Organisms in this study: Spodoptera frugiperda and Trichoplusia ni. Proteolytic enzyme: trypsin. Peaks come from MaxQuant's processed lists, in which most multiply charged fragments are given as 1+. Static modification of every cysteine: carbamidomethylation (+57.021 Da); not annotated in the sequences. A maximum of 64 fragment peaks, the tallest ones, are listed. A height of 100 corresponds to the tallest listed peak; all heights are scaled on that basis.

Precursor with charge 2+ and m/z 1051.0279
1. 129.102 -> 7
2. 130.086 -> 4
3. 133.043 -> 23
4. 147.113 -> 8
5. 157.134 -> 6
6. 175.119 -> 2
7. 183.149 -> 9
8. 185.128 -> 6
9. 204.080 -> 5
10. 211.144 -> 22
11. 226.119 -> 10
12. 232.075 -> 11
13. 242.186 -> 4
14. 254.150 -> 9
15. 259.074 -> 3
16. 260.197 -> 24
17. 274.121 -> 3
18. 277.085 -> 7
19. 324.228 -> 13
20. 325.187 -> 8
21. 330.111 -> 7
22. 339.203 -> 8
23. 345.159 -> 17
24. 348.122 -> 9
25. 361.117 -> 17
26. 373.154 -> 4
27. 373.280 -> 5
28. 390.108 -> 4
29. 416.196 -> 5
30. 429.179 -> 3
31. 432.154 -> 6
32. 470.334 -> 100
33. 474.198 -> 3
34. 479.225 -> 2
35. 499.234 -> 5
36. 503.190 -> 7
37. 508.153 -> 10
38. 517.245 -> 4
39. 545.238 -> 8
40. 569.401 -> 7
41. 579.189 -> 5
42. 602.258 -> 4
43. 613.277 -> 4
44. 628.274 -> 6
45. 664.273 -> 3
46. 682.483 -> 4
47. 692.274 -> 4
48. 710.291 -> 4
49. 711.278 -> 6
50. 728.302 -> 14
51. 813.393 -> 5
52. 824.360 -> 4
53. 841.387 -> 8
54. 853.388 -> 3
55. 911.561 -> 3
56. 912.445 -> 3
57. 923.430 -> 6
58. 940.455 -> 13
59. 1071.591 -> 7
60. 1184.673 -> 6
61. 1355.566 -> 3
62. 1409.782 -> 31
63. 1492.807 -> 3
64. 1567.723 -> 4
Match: ALCAEM[+15.9949]PQLCNDLVPLLK
Posterior probability: 0.99
Formula: C90H153N23O28S3
Monoisotopic mass: 2100.0418 Da
Matched intensity: 85%
Organism: Spodoptera frugiperda
Residues whose order the peaks leave open: A1-L2, P7-Q8, N11-D12
What each peak is:
129.102	y1-18
130.086	y1-17
133.043	Imm-C(cam)
147.113	y1
157.134	a2
183.149	int(PL-28)
185.128	b2
204.080	int(CA-28)
211.144	int(PL)
226.119	int(PQ)
232.075	int(CA)
242.186	y2-18
259.074	int(EM[+15.9949]-18)
260.197	y2
274.121	int(LC)
277.085	int(EM[+15.9949])
324.228	int(PLL)
330.111	int(AEM[+15.9949]-18)
339.203	int(PQL)
345.159	b3
348.122	int(AEM[+15.9949])
361.117	int(CAE)
373.154	int(M[+15.9949]PQ)
373.280	y3
390.108	int(CND)
416.196	b4
470.334	y4
474.198	int(LCAE)
499.234	int(PQLC)
503.190	int(LCND)
508.153	int(CAEM[+15.9949])
517.245	a5
545.238	b5
569.401	y5
613.277	int(PQLCN)
628.274	b6-64
664.273	a6
682.483	y6
692.274	b6
728.302	int(PQLCND)
853.388	b8-64
911.561	y8
1071.591	y9
1184.673	y10
1355.566	b12-64
1409.782	y12
1492.807	y13-64
1567.723	b14-64